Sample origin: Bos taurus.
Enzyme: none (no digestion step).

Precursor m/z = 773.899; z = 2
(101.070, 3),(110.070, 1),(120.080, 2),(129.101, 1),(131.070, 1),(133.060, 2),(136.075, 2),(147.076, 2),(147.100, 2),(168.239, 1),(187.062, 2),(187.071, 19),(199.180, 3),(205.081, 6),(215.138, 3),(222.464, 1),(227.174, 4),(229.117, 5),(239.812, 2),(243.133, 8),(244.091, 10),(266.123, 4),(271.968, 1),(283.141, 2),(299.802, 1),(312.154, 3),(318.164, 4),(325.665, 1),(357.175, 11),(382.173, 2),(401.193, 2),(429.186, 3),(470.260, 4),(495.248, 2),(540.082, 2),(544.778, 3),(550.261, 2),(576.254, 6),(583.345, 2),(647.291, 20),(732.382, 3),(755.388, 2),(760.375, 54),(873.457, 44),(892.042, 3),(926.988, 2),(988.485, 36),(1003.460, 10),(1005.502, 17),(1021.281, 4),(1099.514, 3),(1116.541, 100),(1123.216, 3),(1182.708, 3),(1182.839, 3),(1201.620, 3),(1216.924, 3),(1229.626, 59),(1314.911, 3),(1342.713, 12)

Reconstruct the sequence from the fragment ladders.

In neutral form, the 2+ precursor at m/z 773.899 has a mass of 1545.783 Da.

b-ion ladder, read starting at the N-terminus, from a single proton (1.007):
b? 266.123: +265.116 = maybe H + Q; order not shown
b? 429.186: +163.063 = Y
b? 576.254: +147.068 = F
b? 647.291: +71.037 = A
b? 760.375: +113.084 = L/I
b? 873.457: +113.082 = L/I
b? 988.485: +115.028 = D
b? 1116.541: +128.056 = Q
b? 1229.626: +113.085 = L/I
b? 1342.713: +113.087 = L/I
Whole peptide (MH+, less water) minus the last b ion: 186.07 = maybe W, or A + D, or E + G; order not shown

From these steps alone: [gap 265.116]YFALLDQLL[gap 186.07]. L stands for leucine or isoleucine, which have the same mass.

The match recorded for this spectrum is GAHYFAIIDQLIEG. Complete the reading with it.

265.116 = GAH (calculated 265.117)
186.07 = EG (calculated 186.064)
The peptide's calculated mass is 1545.783 Da.

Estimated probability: 99%
Peak identities:
  205.08 y2+
  318.16 y3+
  266.12 b3+
  429.19 b4+
  576.25 b5+
  647.29 b6+
  760.38 b7+
  873.46 b8+
  988.49 b9+
  1116.54 b10+
  1229.63 b11+
  1342.71 b12+
  187.07 y2-H2O+
  1099.51 b10-NH3+
  550.26 b10-NH3++
  101.07 a2+
  401.19 a4+
  732.38 a7+
  199.18 int. II-CO
  215.14 int. IE-CO
  227.17 int. II
  229.12 int. ID
  243.13 int. IE
  244.09 int. DQ
  357.18 int. IDQ
  382.17 int. YFA
  470.26 int. IIDQ
  110.07 immonium H
  120.08 immonium F
  136.08 immonium Y